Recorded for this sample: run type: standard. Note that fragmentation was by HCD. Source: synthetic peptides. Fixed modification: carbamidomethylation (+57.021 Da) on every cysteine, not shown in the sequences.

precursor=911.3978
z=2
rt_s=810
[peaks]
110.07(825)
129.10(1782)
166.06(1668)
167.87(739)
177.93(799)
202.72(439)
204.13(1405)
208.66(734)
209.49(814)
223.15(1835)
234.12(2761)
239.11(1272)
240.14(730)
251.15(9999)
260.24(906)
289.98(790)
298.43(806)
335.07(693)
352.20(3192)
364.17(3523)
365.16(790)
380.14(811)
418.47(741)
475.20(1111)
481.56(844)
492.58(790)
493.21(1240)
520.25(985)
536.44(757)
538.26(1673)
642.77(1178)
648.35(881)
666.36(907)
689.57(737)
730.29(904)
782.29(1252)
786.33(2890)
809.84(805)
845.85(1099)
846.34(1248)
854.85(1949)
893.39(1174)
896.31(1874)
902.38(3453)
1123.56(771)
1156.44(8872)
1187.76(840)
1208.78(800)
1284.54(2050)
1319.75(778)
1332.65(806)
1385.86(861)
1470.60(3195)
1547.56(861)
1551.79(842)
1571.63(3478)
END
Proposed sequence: LHTGEKPYNCEECGK (confident, 99%)
Elemental formula: C75H116N22O27S2
Calculated mass: 1820.7822 Da
Matched intensity: 71%
Bond coverage: 10 of 14
Observed mass: 1820.781 Da
Order not shown by the fragments: G4-E5, P7-Y8, C10-E11, G14-K15
What each peak is:
immonium H	110.07
y1-H2O	129.10
y2	204.13
a2	223.15
int. HT	239.11
b2	251.15
b3	352.20
y3	364.17
y4-H2O	475.20
y4	493.21
b5-H2O	520.25
b5	538.26
y10++	642.77
b6-H2O	648.35
b6	666.36
y6	782.29
y13++	786.33
b13++	809.84
y14-H2O++	845.85
y14-NH3++	846.34
y14++	854.85
y7	896.31
precursor-H2O++	902.38
y9	1156.44
y10	1284.54
y12	1470.60
y13	1571.63